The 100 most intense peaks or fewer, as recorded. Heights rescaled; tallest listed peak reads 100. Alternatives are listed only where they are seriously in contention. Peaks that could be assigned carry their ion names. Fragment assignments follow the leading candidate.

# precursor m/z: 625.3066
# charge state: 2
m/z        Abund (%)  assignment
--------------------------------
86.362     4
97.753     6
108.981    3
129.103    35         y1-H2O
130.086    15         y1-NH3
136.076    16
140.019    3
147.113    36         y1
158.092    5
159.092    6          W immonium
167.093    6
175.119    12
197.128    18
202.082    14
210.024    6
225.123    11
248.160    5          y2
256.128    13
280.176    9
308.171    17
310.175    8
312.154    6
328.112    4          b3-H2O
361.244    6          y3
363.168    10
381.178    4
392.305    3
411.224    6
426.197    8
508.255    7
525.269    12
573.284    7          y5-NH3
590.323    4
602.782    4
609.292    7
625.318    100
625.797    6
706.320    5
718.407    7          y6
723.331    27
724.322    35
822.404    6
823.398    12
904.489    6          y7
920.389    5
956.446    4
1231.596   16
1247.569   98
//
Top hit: ESEWKNDLTK
Confidence in the match: 99%
Modified residues: none; Monoisotopic mass: 1248.5986 Da; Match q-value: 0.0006; Observed mass: 1248.599 Da; Residues whose order the peaks leave open: E1-E3, K5-D7

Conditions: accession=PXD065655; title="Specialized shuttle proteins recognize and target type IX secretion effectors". The sample material stems from Flavobacterium johnsoniae. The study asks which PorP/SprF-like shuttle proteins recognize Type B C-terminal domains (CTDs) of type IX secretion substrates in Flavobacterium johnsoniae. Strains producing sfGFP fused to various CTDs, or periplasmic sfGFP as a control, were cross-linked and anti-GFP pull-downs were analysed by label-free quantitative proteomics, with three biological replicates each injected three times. Proteolysis was carried out with trypsin. Instrument: Q Exactive Plus. Multiply charged fragments may be listed at their singly charged m/z, since the data were charge-deconvoluted.